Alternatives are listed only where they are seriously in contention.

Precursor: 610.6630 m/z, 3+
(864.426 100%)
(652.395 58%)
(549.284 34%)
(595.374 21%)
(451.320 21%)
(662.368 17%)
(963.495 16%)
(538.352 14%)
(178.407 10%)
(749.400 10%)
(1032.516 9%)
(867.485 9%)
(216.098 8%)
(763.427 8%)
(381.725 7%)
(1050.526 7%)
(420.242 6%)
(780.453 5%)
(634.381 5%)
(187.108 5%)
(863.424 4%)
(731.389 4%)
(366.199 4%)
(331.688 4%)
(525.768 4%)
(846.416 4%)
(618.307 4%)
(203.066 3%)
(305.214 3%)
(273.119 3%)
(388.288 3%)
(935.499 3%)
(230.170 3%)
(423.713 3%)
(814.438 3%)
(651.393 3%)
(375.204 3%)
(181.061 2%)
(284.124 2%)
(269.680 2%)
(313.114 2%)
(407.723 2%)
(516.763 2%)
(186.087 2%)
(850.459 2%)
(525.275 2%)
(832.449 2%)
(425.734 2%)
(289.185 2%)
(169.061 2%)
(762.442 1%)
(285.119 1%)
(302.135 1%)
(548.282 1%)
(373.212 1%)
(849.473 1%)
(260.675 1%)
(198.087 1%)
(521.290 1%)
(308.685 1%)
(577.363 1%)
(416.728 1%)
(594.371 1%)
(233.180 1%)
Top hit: [+304.2071]-DELSDVSQGGSK[+304.2071]
Probability correct: 0.99
Modifications: a TMTpro tag on the N-terminus and a TMTpro tag on K12; Formula: C64[13C]14H130N16[15N]4O29; Precursor error: +0.4 ppm; Intensity explained: 85%; Cleavages seen: 11 of 11; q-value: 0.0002; Protein match: C-Jun-amino-terminal kinase-interacting protein 4 (SPAG9, O60271); Protein positions: 262-273; Taxon: Homo sapiens; Measured neutral mass: 1828.967 Da; Order not fixed by the main ion series: none
Fragment assignments: 186.087 (internal QG), 187.108 (internal VS), 198.087 (internal SQ-H2O), 203.066 (internal SD), 216.098 (internal SQ), 260.675 (y2-H2O++), 269.680 (y2++), 273.119 (internal SQG), 284.124 (internal SDV-H2O), 289.185 (y3-H2O++), 302.135 (internal SDV), 305.214 (cleaved tag), 381.725 (y5-H2O++), 420.242 (b1+), 425.734 (y6-NH3++), 451.320 (y1+), 521.290 (a2+), 538.352 (y2+), 549.284 (b2+), 577.363 (y3-H2O+), 595.374 (y3+), 634.381 (y4-H2O+), 652.395 (y4+), 662.368 (b3+), 731.389 (b4-H2O+), 749.400 (b4+), 762.442 (y5-H2O+), 763.427 (y5-NH3+), 780.453 (y5+), 846.416 (b5-H2O+), 849.473 (y6-H2O+), 850.459 (y6-NH3+), 864.426 (b5+), 867.485 (y6+), 935.499 (a6+), 963.495 (b6+), 1032.516 (b7-H2O+), 1050.526 (b7+)

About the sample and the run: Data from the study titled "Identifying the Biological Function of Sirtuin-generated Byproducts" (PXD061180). Sample origin: Homo sapiens. The enzyme used for digestion was trypsin. Spectra were acquired by HCD fragmentation; the instrument was Orbitrap Fusion Lumos.